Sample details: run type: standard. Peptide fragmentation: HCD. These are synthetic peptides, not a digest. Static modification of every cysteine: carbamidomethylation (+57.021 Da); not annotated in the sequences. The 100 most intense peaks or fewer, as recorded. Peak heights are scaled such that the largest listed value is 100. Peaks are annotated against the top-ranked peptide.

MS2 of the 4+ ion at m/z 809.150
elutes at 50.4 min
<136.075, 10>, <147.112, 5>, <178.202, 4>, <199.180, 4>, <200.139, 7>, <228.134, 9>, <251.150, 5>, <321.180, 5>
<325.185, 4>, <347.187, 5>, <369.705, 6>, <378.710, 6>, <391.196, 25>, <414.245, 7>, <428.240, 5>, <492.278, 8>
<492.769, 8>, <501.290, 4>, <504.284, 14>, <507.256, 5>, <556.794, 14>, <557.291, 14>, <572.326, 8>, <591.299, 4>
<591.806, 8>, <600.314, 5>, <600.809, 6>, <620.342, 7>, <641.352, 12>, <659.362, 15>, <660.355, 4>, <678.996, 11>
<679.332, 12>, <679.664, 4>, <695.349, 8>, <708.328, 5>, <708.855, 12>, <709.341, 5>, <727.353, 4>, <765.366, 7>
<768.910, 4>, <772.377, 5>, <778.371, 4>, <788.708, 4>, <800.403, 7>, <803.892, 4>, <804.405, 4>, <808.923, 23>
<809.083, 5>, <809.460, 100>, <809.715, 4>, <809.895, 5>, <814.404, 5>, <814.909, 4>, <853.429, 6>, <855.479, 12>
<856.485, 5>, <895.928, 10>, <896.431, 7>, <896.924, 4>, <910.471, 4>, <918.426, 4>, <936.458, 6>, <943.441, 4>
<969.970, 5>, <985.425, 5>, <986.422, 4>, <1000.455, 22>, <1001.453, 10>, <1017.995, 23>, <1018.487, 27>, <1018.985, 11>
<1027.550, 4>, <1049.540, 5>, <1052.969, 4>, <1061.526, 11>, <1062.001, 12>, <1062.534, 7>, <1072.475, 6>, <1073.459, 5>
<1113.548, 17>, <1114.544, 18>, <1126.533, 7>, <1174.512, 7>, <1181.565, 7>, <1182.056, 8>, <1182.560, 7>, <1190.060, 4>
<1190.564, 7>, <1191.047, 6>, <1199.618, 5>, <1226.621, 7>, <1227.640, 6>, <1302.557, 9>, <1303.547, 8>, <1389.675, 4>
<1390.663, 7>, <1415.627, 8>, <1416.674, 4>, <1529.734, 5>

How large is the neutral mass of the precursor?
A neutral mass of 3232.571 Da follows from (m/z − 1.00728) × 4.

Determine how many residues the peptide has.
The peptide is 30 residues long.

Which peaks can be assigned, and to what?
y1+ +K 147.112
y3+ +AE 347.187
y10+ 985.425
y11+ +S 1072.475
y13+ +ET 1302.557
y14+ +I 1415.627
y14++ 708.328
y16++ +VL 814.404
y17++ +Y 895.928
y19++ +PF 1017.995
y19+++ 678.996
y20++ +S 1061.526
y22++ +QE 1190.060
b2+ +HL 251.150
b4+ +HL 501.290
b5+ +A 572.326
b6+ +S 659.362
b7++ +P 378.710
b8+ +V 855.479
b8++ 428.240
b9++ +Q 492.278
b10++ +E 556.794
b11+ +S 1199.618
b11++ 600.314
b14++ +PFY 803.892
b15++ +V 853.429
y22-NH3++ 1181.565
b6-H2O+ 641.352
b6-H2O++ 321.180
b7-H2O++ 369.705
b11-H2O++ 591.299
b11-NH3++ 591.806
internal PVQ 325.185
internal PFYV 507.256
internal PFYVL 620.342
imm(Y) 136.075
b10++ isotope 557.291
y19+++ isotope 679.332
y19+++ 2nd isotope 679.664
y16++ isotope 814.909
b8+ isotope 856.485
y17++ isotope 896.431
y10+ isotope 986.422
y22-NH3++ isotope 1182.056
y22-NH3++ 2nd isotope 1182.560
y22++ isotope 1190.564

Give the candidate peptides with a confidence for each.
HLHLASPVQESPFYVLIETSGSNAGHDAEK - 0.99

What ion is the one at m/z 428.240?
Peak m/z 428.240 -> b8++: the first 8 residues (HLHLASPV), charge 2+.

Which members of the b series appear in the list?
b2, b4, b5, b6, b7, b8, b9, b10, b11, b14 and b15.

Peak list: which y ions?
y1, y3, y10, y11, y13, y14, y16, y17, y19, y20 and y22.